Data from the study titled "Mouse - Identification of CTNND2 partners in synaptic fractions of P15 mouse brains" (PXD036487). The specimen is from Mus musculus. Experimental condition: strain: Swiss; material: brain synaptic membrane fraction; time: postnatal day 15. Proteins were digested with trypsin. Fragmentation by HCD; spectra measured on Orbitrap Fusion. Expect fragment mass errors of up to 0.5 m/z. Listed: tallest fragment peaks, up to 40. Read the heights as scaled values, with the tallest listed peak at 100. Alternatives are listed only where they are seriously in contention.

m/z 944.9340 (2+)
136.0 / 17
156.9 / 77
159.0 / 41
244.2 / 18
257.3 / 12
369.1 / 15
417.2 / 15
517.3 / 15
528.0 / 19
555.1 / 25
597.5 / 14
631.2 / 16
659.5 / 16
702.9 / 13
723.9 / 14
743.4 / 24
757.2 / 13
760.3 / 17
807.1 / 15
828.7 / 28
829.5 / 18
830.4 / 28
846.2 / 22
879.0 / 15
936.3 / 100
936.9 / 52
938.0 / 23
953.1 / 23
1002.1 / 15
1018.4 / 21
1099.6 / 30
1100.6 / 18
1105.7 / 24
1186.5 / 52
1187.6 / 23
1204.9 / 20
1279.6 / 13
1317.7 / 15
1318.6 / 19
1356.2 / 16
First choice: QGAEWMSPNQENKQNK - 99%
Calculated mass: 1887.8534 Da | Share of listed intensity explained: 51% | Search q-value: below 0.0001 | Protein: Protocadherin 9 (Pcdh9, F8VPK8) | Protein positions: 852-867 | Species: Mus musculus | Precursor neutral mass: 1887.853 Da | Order not fixed by the main ion series: Q1-A3, E4-W5, P8-Q10, K13-K16
Explained peaks: 517.3 [y4], 631.2 [y5], 760.3 [y6], 1099.6 [y9], 1186.5 [y10], 1317.7 [y11], 659.5 [y11++], 257.3 [b3], 244.2 [y2-NH3], 369.1 [b4-NH3], 555.1 [b5-NH3], 743.4 [y6-NH3 or y12-H2O++], 936.3 [precursor-H2O++], 936.9 [precursor-NH3++], 159.0 [imm W], 1100.6 [y9 isotope], 1187.6 [y10 isotope]